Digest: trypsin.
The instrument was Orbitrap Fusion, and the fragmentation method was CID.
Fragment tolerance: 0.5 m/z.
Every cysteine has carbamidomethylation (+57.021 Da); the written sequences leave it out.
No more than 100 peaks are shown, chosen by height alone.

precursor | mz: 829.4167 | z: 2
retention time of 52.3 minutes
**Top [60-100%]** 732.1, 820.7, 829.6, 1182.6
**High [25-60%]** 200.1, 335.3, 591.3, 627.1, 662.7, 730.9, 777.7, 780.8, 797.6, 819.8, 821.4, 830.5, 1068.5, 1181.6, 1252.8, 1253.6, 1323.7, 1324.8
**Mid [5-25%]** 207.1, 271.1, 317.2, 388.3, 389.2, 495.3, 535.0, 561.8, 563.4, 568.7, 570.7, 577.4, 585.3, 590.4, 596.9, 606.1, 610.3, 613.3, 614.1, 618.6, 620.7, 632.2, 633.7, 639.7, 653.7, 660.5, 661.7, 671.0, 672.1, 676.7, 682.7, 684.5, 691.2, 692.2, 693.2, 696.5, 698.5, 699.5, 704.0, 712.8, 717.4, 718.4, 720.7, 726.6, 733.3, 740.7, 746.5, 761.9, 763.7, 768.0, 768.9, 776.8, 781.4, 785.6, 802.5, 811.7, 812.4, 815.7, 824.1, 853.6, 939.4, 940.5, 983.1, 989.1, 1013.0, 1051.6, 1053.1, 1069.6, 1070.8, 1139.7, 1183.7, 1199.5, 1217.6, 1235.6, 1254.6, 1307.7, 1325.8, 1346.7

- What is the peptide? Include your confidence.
  AQIQQFHSQIAAQTS (prob. 99%)

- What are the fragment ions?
  200.1 [b2+], 207.1 [y2+], 317.2 [y3-H2O+], 335.3 [y3+], 389.2 [y4-NH3+], 590.4 [y6+], 591.3 [b10++], 627.1 [b11++], 698.5 [b6-H2O+], 718.4 [y7+], 820.7 [parent-H2O++], 853.6 [b7+], 940.5 [b8+], 1068.5 [b9+], 1069.6 [b9+ isotope], 1181.6 [b10+], 1217.6 [y11+], 1235.6 [b11-NH3+], 1252.8 [b11+], 1323.7 [b12+], 1324.8 [b12+ isotope]

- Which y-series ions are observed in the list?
  y2, y3, y6, y7 and y11.